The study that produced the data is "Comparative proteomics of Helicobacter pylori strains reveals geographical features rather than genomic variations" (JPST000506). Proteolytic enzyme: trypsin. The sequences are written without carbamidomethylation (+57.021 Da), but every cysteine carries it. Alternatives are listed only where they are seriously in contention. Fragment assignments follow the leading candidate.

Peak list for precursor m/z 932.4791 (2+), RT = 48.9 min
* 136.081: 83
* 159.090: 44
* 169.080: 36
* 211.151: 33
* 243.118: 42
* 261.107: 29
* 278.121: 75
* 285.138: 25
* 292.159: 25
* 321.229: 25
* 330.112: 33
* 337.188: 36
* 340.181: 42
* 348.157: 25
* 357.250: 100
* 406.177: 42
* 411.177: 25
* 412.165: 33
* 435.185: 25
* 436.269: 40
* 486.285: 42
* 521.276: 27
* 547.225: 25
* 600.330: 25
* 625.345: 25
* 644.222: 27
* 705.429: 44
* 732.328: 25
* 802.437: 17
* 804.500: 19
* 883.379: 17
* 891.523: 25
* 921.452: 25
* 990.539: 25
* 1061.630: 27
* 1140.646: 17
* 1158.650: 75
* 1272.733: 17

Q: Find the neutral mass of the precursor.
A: 1862.944 Da; that is (m/z − 1.00728) times 2.

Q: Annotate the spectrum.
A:
357.250: y3
705.429: y6
804.500: y7
891.523: y8
1061.630: y10
1158.650: y11
1272.733: y12
278.121: b2
406.177: b3
1140.646: y11-H2O
136.081: a1
159.090: Imm-W

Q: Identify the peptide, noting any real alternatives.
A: YNQWNPAVSVGYKPIK (high)

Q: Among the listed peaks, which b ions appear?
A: b2 and b3.

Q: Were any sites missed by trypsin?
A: None.

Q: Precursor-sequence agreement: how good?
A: Taking 932.4912 as the calculated m/z, the error equals -13.0 ppm.